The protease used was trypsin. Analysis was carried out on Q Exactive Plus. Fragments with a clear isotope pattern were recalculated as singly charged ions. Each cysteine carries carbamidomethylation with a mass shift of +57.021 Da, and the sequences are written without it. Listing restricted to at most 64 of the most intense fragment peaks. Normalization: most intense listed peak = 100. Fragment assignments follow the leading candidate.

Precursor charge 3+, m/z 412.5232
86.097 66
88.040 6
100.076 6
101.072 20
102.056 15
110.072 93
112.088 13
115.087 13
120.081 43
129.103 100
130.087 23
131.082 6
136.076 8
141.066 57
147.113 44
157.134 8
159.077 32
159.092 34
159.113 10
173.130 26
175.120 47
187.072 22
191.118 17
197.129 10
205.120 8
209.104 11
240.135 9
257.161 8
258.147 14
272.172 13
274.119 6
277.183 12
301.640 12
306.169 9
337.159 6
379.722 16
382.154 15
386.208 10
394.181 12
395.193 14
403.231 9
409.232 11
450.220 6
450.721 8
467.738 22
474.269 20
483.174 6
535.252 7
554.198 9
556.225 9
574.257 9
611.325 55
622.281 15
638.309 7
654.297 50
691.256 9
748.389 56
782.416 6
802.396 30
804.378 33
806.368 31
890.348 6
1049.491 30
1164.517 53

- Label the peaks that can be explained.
  imm. D 88.04; imm. Q 101.07; imm. H 110.07; y1-H2O 129.10; y1-NH3 130.09; y1 147.11; a2 159.08; imm. W 159.09; b2 187.07; y2-H2O 257.16; y2-NH3 258.15; y5++ 306.17; y3-NH3 386.21; y3 403.23; y7++ 467.74; y4 474.27; internal-DDWH 554.20; y9-NH3++ 574.26; y5 611.33; y6 748.39; y8 1049.49; y9 1164.52

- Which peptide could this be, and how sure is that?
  {"ADDWHHAQQK": "99%"}

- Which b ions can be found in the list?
  b2.

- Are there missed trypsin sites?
  No missed cleavages.

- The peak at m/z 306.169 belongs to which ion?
  That peak, m/z 306.169, is y5++: the last 5 residues (HAQQK), charge 2+.

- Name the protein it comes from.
  Lipopolysaccharide heptosyltransferase 3 (rfaQ, A0A7H8UAJ5), residues 176 to 185.